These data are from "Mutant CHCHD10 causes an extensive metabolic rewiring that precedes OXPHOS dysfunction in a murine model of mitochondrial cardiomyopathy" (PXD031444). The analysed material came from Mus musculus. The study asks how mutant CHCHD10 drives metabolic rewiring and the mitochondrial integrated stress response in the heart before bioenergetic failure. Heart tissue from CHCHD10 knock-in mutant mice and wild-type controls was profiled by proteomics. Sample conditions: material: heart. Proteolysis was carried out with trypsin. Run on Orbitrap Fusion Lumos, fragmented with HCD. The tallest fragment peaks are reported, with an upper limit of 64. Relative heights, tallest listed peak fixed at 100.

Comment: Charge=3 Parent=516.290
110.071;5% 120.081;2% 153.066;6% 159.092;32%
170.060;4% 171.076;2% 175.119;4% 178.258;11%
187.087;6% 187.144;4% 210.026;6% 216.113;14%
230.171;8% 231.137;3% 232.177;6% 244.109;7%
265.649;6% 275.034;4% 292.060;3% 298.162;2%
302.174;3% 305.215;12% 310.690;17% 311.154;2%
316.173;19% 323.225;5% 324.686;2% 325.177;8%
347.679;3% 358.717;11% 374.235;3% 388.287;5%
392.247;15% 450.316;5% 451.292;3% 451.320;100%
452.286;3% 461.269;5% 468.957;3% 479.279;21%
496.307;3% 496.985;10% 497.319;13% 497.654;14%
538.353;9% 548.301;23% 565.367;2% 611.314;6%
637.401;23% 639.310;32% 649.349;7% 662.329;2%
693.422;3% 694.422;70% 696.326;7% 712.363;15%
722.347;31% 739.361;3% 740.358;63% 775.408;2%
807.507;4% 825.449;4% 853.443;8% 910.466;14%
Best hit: (+304.21)-SSC(+57.02)TIGWK(+304.21) (almost certain, 99%)
Modifications: a TMTpro tag on the N-terminus, carbamidomethylation on C3 and a TMTpro tag on K8
Elemental formula: C56[13C]14H113N13[15N]4O19S
Calculated mass: 1545.8470 Da
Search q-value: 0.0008
Protein's organism: Mus musculus
Residues the ladder does not order: none
Peaks accounted for: 159.092 (W immonium); 216.113 (internal GW-CO); 244.109 (internal GW); 305.215 (intact tag); 310.690 (y2-NH3^2); 392.247 (b1); 451.320 (y1); 461.269 (b2-H2O); 479.279 (b2); 611.314 (a3); 637.401 (y2); 639.310 (b3); 694.422 (y3); 712.363 (a4); 722.347 (b4-H2O); 740.358 (b4); 807.507 (y4); 825.449 (a5); 853.443 (b5); 910.466 (b6)